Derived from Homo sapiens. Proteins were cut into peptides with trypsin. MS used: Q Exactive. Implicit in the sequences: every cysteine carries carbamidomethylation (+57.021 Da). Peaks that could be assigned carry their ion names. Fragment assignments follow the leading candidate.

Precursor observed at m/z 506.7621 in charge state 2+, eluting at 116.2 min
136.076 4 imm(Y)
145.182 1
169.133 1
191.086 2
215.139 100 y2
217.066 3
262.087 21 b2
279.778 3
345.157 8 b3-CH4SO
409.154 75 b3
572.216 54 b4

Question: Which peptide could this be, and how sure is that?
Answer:
1. M(ox)NFYILPV, probability 98%